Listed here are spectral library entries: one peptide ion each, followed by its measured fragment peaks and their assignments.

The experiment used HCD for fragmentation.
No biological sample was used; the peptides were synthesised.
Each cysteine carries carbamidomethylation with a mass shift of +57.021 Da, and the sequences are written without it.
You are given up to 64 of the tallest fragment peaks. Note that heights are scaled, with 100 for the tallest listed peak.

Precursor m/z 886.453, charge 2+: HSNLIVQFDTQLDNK
110.0712	63	imm(H)
129.1018	18	y1-H2O
147.1122	7	y1
178.2209	10	?
225.0981	83	b2
226.9636	7	?
244.1260	11	y2-NH3
261.1559	57	y2
291.1177	14	?
292.3994	7	?
315.1657	13	int SNL
321.1297	15	b3-H2O
339.1396	24	b3
359.1571	8	y3-NH3
376.1820	30	y3
424.2292	18	a4
428.2482	7	int SNLI
452.2240	65	b4
489.2673	24	y4
537.3131	21	a5
538.3061	7	?
547.2949	7	b5-H2O
565.3082	92	b5
617.3222	8	y5
636.3818	7	a6
646.3603	9	b6-H2O
664.3775	58	b6
710.3380	8	?
718.3698	41	y6
720.3287	7	?
792.4362	23	b7
833.4070	13	y7
862.9211	7	?
868.9341	8	?
869.4255	11	?
877.4450	83	parent-H2O^2+
877.9444	100	parent-NH3^2+
939.5018	16	b8
947.4473	9	?
980.4673	34	y8
1036.5187	7	b9-H2O
1054.5240	18	b9
1063.5383	11	?
1091.4977	19	y9-NH3
1108.5283	34	y9
1155.5718	8	b10
1190.6038	7	?
1207.5901	84	y10
1248.5240	8	?
1283.6257	15	b11
1320.6731	40	y11
1324.1177	7	?
1332.6875	7	?
1339.7184	11	?
1396.7133	11	b12
1433.7585	19	y12
1457.5619	7	?
1511.7450	19	b13
1512.7518	20	b13 isotope
1547.7852	33	y13
1634.8439	21	y14
1638.7206	7	?
1709.7512	7	?
1724.2218	7	?
Estimated confidence: confident

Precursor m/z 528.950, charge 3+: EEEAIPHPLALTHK
102.0551	3	a1
110.0712	16	imm(H)
120.0803	2	?
129.0659	3	?
129.1022	4	y1-H2O
130.0497	3	?
130.0863	3	y1-NH3
147.1125	5	y1
157.1334	5	?
166.0609	19	?
167.0809	3	?
183.0760	2	int EA-H2O
183.1489	3	int IP-CO
195.0757	13	?
201.0867	14	int EA
207.1236	17	int PH-CO
211.1435	2	int IP
213.0866	17	?
223.0708	2	?
231.0971	15	a2
235.1185	82	int PH
241.0814	42	b2-H2O
259.0924	7	b2
266.1605	4	y2-H2O
268.1649	2	?
282.1807	2	int AIP
284.1713	8	y2
330.1292	2	int EEA
342.1282	5	?
348.2025	6	int IPH
352.1137	8	?
370.1239	35	b3-H2O
377.1449	3	?
381.2345	2	y7-H2O^2+
385.2193	5	y3
390.2417	9	y7^2+
395.1560	5	?
419.2386	2	int AIPH
423.1507	5	?
441.1610	17	b4-H2O
443.2565	2	?
449.7649	11	y8-H2O^2+
458.7706	28	y8^2+
496.3116	2	int PLALT
498.2951	9	?
507.2973	58	y9^2+
516.2939	2	int PHPLA
554.8350	2	y10-H2O^2+
563.8395	14	y10^2+
569.3399	6	y5
599.3597	8	y11^2+
615.3600	2	?
629.3796	2	int PHPLAL
633.3713	5	int PLALTH
645.8690	2	?
651.3799	4	?
654.8738	13	y12-H2O^2+
663.8812	9	y12^2+
682.4286	4	y6
761.4651	12	y7-H2O
779.4764	100	y7
784.4323	2	?
916.5348	4	y8
1013.5872	12	y9
Estimated confidence: confident